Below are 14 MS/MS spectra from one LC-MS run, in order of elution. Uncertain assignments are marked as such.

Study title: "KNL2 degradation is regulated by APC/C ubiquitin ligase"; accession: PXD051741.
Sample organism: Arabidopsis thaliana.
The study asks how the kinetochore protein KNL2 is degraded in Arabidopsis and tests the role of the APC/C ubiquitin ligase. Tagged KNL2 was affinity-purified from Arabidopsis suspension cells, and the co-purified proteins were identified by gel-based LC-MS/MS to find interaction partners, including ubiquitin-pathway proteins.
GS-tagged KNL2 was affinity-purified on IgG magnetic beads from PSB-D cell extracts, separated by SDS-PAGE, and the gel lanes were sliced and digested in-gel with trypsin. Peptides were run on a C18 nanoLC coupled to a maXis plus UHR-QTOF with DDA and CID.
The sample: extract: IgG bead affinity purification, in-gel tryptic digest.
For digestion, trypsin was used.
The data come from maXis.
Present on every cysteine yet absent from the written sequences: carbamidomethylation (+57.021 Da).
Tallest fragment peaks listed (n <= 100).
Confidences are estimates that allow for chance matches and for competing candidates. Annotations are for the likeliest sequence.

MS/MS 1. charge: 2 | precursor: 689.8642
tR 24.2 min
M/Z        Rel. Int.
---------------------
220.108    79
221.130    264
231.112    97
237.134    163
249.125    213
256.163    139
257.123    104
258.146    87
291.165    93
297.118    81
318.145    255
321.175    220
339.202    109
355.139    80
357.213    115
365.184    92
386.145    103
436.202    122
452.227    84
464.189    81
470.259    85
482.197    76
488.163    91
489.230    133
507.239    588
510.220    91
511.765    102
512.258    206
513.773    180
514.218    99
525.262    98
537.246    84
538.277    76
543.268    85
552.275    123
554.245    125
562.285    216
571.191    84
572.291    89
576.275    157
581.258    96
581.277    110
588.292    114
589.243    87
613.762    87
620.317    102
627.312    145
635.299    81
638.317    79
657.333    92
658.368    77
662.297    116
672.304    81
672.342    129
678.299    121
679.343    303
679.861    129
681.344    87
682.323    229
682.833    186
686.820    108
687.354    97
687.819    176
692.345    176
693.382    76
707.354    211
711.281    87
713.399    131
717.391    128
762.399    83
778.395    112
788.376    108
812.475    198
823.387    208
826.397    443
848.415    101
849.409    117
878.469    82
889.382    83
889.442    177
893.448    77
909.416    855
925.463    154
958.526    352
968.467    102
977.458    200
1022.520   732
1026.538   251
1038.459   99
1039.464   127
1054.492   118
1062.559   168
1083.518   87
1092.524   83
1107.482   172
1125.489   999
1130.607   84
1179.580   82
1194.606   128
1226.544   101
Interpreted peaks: b3 256.16, b4-H2O 339.20, b4 357.21, y10^2 511.77, y11^2 562.29, y6 638.32, parent-NH3^2 681.34, y8-CH4SO 762.40, y8 826.40, y9 925.46, y10-CH4SO 958.53, y10 1022.52, y12-CH4SO 1130.61, y12 1194.61
Top hit: LAATPVSTAM(+15.99)TTAK, probability 0.90
Bond coverage: 6 of 13

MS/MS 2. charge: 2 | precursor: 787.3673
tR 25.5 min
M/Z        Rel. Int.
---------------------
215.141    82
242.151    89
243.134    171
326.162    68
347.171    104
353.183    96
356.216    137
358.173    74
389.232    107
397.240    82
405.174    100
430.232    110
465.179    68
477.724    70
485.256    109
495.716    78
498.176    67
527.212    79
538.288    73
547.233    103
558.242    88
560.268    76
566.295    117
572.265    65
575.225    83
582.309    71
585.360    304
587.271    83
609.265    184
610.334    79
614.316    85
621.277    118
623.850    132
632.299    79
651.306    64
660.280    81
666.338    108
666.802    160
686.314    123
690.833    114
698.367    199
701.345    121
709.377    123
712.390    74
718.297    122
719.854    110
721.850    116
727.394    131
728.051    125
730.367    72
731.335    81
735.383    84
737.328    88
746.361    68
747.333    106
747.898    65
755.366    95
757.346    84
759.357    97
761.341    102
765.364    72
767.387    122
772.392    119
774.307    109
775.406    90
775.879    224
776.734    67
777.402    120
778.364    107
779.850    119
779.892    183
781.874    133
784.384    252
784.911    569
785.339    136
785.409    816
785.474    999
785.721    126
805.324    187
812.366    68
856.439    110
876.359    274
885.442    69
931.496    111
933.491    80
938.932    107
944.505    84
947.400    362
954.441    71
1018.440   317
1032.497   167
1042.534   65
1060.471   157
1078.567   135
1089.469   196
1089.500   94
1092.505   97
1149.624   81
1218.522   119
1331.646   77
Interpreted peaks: a2 215.14, b2 243.13, y3 347.17, b3 356.22, b4 485.26, b5-H2O 538.29, b7 698.37, y6 718.30, parent-CH4SO^2 755.37, parent-H2O^2 778.36, y7 805.32, y8-CH4SO 812.37, b9 856.44, y8 876.36, y9 947.40, y10-CH4SO 954.44, y10 1018.44, y11 1089.47, y12 1218.52
Top hit: ELIEAAAASM(+15.99)HSGDR, probability 0.99
Bond coverage: 9 of 14

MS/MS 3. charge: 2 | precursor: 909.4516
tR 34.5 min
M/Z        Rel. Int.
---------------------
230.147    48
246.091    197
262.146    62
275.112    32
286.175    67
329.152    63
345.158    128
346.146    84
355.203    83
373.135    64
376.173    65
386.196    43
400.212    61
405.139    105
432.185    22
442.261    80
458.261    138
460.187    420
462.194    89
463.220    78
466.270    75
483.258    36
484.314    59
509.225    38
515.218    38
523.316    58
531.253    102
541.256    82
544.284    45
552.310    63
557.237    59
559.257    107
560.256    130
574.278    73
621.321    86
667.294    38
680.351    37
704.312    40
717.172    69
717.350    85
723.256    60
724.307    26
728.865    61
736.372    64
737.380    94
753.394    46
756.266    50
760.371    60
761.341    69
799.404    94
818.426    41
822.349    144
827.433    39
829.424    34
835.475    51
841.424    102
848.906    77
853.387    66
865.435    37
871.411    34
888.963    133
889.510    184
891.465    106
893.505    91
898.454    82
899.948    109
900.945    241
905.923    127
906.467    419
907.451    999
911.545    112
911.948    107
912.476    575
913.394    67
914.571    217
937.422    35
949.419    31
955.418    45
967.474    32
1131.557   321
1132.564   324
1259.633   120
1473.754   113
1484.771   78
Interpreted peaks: b2 246.09, b3 345.16, internal MVD 346.15, b4 460.19, y4 463.22, b5 559.26, y11-H2O^2 621.32, y13-NH3^2 728.87, y13^2 737.38, y7 822.35, parent-NH3^2 900.95, y10 1131.56, y10 isotope 1132.56, y11 1259.63, y13 1473.75
Top hit: NMVDVKPVITEESNDK, probability 0.90
Bond coverage: 7 of 15

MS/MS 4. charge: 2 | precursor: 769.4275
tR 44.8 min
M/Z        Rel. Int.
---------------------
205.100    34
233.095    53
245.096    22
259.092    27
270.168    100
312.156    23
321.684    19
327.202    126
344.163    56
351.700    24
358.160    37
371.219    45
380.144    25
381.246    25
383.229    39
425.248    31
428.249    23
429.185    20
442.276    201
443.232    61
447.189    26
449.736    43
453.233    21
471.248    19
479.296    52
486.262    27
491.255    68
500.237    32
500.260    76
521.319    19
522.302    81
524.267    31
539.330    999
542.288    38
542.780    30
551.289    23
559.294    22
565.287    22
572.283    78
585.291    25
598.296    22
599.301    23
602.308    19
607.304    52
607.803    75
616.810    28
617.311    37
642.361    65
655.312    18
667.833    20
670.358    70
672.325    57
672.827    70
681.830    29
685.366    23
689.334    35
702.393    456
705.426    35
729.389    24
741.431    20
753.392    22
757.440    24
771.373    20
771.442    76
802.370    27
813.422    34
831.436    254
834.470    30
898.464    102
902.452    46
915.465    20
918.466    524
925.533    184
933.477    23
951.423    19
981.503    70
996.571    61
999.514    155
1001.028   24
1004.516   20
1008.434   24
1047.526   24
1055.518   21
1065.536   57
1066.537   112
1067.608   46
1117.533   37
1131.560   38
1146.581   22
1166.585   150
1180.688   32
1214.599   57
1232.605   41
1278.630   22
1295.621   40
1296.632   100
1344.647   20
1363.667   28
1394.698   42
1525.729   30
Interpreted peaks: b2 259.09, b3 358.16, b4-H2O 453.23, b4 471.25, b5-H2O 524.27, y7 757.44, y9 925.53, y10 996.57, y11 1067.61, y12 1180.69
Top hit: EEVLAAPAPIVAETK, probability 0.90
Bond coverage: 6 of 14

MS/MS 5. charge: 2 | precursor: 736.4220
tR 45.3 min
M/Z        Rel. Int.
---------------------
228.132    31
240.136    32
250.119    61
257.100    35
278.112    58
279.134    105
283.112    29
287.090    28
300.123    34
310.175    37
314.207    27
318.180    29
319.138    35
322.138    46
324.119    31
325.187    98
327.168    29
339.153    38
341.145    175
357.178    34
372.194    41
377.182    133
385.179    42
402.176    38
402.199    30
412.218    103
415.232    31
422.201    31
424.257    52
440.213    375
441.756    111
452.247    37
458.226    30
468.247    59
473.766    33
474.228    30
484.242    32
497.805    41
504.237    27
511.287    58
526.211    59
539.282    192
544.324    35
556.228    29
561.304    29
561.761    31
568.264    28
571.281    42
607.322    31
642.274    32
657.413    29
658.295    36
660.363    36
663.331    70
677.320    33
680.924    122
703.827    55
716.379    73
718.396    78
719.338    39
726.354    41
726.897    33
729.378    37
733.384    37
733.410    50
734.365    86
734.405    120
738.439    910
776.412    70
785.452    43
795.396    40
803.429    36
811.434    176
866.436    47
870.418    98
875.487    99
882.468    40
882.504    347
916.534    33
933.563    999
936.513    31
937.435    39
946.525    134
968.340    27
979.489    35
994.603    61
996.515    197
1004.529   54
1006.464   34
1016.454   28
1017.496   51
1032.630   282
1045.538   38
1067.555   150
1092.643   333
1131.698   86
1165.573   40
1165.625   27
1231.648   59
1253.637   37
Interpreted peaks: b3-NH3 324.12, internal PQV 325.19, b3 341.15, a4 412.22, b4-H2O 422.20, internal PQVV 424.26, b4 440.21, a5 511.29, b5 539.28, b8-NH3 803.43, y8-NH3 916.53, y8 933.56, y9 1032.63, y10 1131.70
Top hit: DPQVVPALVQHLR, probability 0.90
Bond coverage: 3 of 12
Probably co-isolated: TNWANAPFVASYK, charge 2, m/z 734.86; its peaks: y2 310.18, b3 402.18, y4 468.25, b6 658.30, y7 811.43, y8 882.47, y9 996.52, y10 1067.56, y11 1253.64

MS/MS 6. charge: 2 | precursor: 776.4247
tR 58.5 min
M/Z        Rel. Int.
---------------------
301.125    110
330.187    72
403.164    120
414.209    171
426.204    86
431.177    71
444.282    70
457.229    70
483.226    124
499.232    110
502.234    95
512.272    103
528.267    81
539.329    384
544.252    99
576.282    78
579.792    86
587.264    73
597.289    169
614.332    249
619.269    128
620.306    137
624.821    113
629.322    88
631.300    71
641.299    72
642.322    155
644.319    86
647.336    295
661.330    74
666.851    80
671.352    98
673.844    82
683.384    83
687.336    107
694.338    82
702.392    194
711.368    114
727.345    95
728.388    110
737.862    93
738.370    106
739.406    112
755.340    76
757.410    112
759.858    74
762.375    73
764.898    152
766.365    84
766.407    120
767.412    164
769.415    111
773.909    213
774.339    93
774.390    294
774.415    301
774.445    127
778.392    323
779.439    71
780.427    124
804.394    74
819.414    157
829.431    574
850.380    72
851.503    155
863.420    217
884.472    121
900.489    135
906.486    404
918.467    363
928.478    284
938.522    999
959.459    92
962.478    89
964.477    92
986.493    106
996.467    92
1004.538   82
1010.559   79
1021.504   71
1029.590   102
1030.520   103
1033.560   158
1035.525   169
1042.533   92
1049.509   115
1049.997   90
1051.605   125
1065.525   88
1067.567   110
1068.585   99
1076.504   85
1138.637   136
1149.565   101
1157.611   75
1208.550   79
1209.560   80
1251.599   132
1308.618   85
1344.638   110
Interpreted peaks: b2 301.13, b3 414.21, b4-H2O 483.23, b5 614.33, y12^2 683.38, b6 711.37, y6 728.39, parent-H2O^2 767.41, y8 938.52, y9 1051.61, y10 1138.64
Top hit: WNLSLPIMATLHR, probability 0.99
Bond coverage: 7 of 12

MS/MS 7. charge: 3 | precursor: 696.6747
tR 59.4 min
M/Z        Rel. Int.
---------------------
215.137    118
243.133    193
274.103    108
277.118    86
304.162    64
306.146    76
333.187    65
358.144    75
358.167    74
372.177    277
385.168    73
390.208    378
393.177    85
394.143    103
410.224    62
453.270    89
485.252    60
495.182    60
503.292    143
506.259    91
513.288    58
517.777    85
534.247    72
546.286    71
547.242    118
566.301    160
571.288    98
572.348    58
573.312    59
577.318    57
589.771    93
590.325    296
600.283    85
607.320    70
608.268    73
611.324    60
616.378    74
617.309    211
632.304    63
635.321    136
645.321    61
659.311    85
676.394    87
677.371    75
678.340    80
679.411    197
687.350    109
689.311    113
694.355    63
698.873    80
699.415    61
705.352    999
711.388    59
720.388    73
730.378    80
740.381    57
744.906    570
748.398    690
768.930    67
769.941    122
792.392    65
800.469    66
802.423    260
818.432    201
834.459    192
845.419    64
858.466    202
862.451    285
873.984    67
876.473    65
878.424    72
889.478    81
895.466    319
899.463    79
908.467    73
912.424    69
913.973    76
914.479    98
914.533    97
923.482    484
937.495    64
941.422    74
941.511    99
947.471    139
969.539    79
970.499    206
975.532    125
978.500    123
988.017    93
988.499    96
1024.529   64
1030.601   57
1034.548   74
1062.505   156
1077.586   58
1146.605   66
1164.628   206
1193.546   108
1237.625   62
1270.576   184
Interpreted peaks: y3 333.19, y4 390.21, internal FMD 394.14, y5 503.29, y6 590.33, a6 607.32, b6-H2O 617.31, b6 635.32, y7 705.35, b7 748.40, y8 818.43, b16^2 878.42, b8 895.47, y9 947.47, y10 1062.51, y11 1193.55, b11 1270.58
Top hit: EHAPSIIFMDEIDSIGSAR, probability 0.99
Bond coverage: 11 of 18

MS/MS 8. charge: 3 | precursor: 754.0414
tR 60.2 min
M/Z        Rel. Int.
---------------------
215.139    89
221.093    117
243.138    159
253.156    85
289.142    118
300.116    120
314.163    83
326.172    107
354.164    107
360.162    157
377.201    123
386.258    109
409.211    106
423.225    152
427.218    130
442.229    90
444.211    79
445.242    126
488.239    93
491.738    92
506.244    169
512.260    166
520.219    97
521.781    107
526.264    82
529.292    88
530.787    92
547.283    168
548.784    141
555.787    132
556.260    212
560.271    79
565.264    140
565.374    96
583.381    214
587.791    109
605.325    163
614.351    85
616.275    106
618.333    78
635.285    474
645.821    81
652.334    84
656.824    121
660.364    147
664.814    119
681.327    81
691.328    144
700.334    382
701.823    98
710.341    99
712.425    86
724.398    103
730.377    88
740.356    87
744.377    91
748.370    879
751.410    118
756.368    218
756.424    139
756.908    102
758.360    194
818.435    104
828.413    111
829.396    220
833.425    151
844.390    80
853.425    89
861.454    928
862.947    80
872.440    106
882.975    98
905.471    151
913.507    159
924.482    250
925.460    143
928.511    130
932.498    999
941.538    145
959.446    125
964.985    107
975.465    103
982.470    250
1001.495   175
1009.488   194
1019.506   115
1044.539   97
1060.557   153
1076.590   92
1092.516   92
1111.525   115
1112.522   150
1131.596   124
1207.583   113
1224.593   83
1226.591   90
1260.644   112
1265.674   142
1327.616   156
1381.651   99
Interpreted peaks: a2 215.14, b2 243.14, b3-H2O 354.16, y3 377.20, b7-H2O^2 427.22, y4-H2O 488.24, b8-H2O^2 491.74, y4 506.24, y9-H2O^2 521.78, y9^2 530.79, b9-H2O^2 556.26, b9^2 565.26, y5 635.29, b11^2 664.81, b12-H2O^2 691.33, b12^2 700.33, b6-H2O 740.36, y6 748.37, b6 758.36, b7-H2O 853.43, y7 861.45, y8 932.50, b8-H2O 982.47, y17^2 1009.49, y9 1060.56, b9-H2O 1111.53, b9-H2O isotope 1112.52, y10 1131.60, y11 1260.64, b12-H2O 1381.65
Top hit: EIEEKELEEAQALLEETEK, probability 0.99
Bond coverage: 11 of 18

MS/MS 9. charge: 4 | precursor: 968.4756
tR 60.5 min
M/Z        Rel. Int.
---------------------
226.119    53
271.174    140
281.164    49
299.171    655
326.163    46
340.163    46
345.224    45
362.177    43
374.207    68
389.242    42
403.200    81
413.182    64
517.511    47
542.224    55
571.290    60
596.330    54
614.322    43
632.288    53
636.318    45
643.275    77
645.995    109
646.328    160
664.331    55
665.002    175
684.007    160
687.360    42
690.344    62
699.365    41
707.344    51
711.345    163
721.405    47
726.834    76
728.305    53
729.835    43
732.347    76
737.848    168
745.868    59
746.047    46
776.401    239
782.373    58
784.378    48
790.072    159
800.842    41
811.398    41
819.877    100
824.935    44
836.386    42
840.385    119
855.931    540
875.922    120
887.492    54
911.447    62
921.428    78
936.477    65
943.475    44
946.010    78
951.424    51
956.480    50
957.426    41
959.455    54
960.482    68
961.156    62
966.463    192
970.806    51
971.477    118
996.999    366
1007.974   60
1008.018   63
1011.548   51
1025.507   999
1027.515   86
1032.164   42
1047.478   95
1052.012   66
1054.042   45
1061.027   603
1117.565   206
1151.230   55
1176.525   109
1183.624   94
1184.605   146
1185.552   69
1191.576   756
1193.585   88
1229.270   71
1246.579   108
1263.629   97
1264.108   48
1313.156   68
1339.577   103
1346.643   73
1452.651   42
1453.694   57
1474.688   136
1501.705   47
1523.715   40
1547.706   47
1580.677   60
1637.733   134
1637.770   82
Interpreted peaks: internal PQ 226.12, a3 271.17, b3-H2O 281.16, b3 299.17, internal GGPQ 340.16, y3 345.22, internal PEW 413.18, internal PEWE 542.22, internal PEWET 643.28, y18^3 646.00, y18^3 isotope 646.33, y19^3 665.00, y20^3 684.01, b6 711.35, b7 840.39, y16^2 855.93, y17-NH3^2 911.45, y19^2 997.00, y20^2 1025.51, y21^2 1061.03, y22^2 1117.57, y33^3 1191.58, y34^3 1229.27, b11 1246.58, y24^2 1263.63, y25^2 1313.16, b13 1474.69
Top hit: NALPEWETTGFVEYIAGGPQPGGM(+15.99)YFPVAHGVHAVR, probability 0.90
Bond coverage: 14 of 35; Protein's organism: Arabidopsis thaliana

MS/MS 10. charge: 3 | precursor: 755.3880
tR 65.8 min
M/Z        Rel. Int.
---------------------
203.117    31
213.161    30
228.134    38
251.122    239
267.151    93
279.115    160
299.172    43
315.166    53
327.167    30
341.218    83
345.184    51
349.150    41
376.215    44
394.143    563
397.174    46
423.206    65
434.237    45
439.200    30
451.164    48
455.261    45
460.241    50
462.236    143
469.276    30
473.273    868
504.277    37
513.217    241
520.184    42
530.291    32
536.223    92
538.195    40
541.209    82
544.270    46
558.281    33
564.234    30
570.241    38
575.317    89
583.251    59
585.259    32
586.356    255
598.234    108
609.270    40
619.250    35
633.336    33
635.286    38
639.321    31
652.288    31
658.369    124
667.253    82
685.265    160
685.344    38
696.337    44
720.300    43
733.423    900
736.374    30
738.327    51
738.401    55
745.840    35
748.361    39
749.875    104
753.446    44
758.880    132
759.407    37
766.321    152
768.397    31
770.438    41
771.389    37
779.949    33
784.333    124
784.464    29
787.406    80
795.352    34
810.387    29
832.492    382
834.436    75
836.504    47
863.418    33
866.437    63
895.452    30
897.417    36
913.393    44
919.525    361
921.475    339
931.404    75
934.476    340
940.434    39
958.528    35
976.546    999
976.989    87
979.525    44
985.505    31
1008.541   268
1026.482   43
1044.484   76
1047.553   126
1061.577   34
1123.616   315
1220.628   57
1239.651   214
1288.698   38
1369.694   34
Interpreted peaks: a2 267.15, b3 423.21, y5 696.34, y7 866.44, y16^2 921.48, y17-NH3^2 976.99, y8 979.53, y17^2 985.51
Top hit: FFQPEGDHLTLLAVYEAWK, probability 0.90
Bond coverage: 5 of 18
Probably co-isolated: FSNLIFEPLWSR, charge 2, m/z 754.90; its peaks: b3 349.15, b4 462.24, b5 575.32, y5 658.37, y6 787.41, y7 934.48

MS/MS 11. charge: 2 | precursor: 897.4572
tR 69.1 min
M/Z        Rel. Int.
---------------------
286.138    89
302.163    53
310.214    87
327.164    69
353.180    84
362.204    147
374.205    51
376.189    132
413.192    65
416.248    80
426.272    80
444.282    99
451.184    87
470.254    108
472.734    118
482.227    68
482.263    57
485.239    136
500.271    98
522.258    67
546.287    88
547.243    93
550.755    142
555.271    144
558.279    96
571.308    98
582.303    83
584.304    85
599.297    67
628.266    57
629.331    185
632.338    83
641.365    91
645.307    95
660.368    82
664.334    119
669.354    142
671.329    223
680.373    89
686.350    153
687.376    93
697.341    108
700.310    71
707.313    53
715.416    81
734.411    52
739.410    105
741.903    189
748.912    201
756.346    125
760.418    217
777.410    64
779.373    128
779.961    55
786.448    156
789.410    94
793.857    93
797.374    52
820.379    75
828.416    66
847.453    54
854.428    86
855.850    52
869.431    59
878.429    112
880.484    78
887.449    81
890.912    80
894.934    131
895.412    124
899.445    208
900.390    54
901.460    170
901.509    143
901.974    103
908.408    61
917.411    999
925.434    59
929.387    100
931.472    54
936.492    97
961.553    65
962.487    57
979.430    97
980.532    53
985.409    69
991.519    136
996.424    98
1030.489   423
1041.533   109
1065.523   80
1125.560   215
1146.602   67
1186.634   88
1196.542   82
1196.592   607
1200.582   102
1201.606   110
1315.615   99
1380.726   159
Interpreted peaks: b3 286.14, b5 485.24, a7 641.37, y6 664.33, b7 669.35, y7 777.41, b9 854.43, y10 1125.56, y11 1196.59, b13-NH3 1315.62, y13 1380.73
Top hit: GDLQALAQGYIDSFAPK, probability 0.90
Bond coverage: 8 of 16; Protein's organism: Arabidopsis thaliana

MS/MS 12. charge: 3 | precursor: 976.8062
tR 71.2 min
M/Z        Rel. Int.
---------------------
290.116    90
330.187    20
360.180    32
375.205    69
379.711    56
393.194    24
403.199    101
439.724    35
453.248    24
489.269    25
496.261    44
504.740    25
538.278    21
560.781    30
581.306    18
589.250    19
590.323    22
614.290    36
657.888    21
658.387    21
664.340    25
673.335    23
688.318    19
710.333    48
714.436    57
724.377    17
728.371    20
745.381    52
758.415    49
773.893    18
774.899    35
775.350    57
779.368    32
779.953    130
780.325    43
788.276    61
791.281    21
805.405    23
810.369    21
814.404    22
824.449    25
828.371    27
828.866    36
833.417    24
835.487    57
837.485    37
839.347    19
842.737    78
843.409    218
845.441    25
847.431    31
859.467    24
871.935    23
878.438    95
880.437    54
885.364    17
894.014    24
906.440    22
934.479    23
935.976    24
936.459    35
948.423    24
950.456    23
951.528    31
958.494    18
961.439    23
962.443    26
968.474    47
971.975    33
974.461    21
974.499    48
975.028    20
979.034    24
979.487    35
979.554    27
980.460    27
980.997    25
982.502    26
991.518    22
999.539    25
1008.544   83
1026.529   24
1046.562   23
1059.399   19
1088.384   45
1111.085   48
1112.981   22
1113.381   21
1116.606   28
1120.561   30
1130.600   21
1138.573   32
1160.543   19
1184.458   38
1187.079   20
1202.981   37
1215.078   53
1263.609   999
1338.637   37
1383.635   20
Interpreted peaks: b3 290.12, a4 375.21, b4 403.20, y5 581.31, b7 614.29, y26^3 880.44, y24^2 1215.08, y25^2 1263.61
Top hit: ASMIPGGSESIMYGTVMGSIGALHAFTSR, probability 0.60

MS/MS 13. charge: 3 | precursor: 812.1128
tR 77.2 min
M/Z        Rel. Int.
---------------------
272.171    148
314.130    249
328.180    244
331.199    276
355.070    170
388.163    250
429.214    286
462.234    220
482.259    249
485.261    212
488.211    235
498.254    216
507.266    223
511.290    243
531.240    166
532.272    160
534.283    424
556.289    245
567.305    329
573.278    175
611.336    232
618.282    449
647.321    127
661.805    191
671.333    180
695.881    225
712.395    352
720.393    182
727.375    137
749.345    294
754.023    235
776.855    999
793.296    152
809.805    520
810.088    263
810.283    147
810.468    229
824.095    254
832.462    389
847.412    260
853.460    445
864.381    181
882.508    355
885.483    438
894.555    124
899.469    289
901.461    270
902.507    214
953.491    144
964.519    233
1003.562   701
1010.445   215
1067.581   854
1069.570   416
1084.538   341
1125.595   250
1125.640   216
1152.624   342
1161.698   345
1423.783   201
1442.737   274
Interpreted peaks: y3 331.20, b3 429.21, b5 671.33, y13^2 712.40, y17^2 882.51, y19^2 1003.56, y13 1423.78
Top hit: WLELEGLGIVDDSLLSLHLPSK, probability 0.60

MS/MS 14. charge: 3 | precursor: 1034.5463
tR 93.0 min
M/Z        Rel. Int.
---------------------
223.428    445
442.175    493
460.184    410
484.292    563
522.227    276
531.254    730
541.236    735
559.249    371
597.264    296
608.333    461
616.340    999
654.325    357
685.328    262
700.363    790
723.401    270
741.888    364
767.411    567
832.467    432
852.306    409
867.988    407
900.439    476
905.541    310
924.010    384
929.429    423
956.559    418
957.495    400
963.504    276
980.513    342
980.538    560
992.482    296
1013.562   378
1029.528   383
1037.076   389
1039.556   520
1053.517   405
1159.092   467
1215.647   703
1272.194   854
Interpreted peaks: b4-H2O 442.18, b4 460.18, a5 531.25, b5-H2O 541.24, b5 559.25, b6-H2O 654.33, b7-H2O 767.41, b8 900.44, y18^2 980.54, y19^2 1037.08, y21^2 1159.09, y22^2 1215.65, y23^2 1272.19
Top hit: EGSWVLLDELNLAPQSVLEGLNAILDHR, probability 0.90
Bond coverage: 7 of 27